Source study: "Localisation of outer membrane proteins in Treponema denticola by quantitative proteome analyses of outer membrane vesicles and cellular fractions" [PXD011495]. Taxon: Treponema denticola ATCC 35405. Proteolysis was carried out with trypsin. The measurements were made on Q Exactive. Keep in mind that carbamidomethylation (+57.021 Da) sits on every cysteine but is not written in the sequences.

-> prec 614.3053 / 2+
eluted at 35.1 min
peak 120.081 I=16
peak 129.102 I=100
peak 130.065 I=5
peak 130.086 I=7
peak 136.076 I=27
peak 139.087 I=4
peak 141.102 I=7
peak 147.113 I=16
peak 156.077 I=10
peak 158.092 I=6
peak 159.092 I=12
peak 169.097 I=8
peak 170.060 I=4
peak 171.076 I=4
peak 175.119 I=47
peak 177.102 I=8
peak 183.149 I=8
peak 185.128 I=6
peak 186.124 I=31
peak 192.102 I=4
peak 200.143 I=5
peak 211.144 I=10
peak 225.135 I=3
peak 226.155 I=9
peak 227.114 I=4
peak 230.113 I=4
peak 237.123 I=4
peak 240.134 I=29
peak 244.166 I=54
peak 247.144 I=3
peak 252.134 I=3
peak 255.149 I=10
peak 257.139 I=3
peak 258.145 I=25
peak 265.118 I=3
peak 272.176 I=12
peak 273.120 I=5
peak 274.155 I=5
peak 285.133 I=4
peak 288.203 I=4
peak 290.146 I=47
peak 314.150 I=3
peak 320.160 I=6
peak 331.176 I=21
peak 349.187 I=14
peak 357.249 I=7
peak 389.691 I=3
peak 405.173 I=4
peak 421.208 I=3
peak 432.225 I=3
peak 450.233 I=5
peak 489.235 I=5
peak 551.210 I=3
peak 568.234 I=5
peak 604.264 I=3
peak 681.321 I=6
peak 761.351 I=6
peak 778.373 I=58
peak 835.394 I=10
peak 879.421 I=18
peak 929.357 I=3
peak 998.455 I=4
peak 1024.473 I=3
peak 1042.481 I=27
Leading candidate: GKYTPLYDDR 99%
Modifications: none; Chemical formula: C55H82N14O18; Monoisotopic mass: 1226.5932 Da; Intensity explained: 48%; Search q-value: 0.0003; Protein: Uncharacterized protein (TDE_2595, Q73JI0); Protein positions: 56-65; Species: Treponema denticola; Precursor neutral mass: 1226.596 Da
Peak labels:
peak 120.081 I=16 [?]
peak 129.102 I=100 [?]
peak 130.065 I=5 [?]
peak 130.086 I=7 [?]
peak 136.076 I=27 [Y immonium]
peak 139.087 I=4 [?]
peak 141.102 I=7 [?]
peak 147.113 I=16 [?]
peak 156.077 I=10 [?]
peak 158.092 I=6 [y1-NH3]
peak 159.092 I=12 [?]
peak 169.097 I=8 [b2-NH3]
peak 170.060 I=4 [?]
peak 171.076 I=4 [?]
peak 175.119 I=47 [y1]
peak 177.102 I=8 [?]
peak 183.149 I=8 [internal-PL-CO]
peak 185.128 I=6 [?]
peak 186.124 I=31 [b2]
peak 192.102 I=4 [?]
peak 200.143 I=5 [?]
peak 211.144 I=10 [internal-PL]
peak 225.135 I=3 [?]
peak 226.155 I=9 [?]
peak 227.114 I=4 [?]
peak 230.113 I=4 [?]
peak 237.123 I=4 [internal-YT-CO]
peak 240.134 I=29 [?]
peak 244.166 I=54 [?]
peak 247.144 I=3 [?]
peak 252.134 I=3 [?]
peak 255.149 I=10 [?]
peak 257.139 I=3 [?]
peak 258.145 I=25 [?]
peak 265.118 I=3 [internal-YT]
peak 272.176 I=12 [?]
peak 273.120 I=5 [y2-NH3]
peak 274.155 I=5 [?]
peak 285.133 I=4 [?]
peak 288.203 I=4 [?]
peak 290.146 I=47 [y2]
peak 314.150 I=3 [?]
peak 320.160 I=6 [?]
peak 331.176 I=21 [b3-H2O]
peak 349.187 I=14 [b3]
peak 357.249 I=7 [?]
peak 389.691 I=3 [y6^2]
peak 405.173 I=4 [y3]
peak 421.208 I=3 [?]
peak 432.225 I=3 [b4-H2O]
peak 450.233 I=5 [b4]
peak 489.235 I=5 [internal-PLYD]
peak 551.210 I=3 [y4-NH3]
peak 568.234 I=5 [y4]
peak 604.264 I=3 [internal-PLYDD]
peak 681.321 I=6 [y5]
peak 761.351 I=6 [y6-NH3]
peak 778.373 I=58 [y6]
peak 835.394 I=10 [?]
peak 879.421 I=18 [y7]
peak 929.357 I=3 [?]
peak 998.455 I=4 [?]
peak 1024.473 I=3 [y8-H2O]
peak 1042.481 I=27 [y8]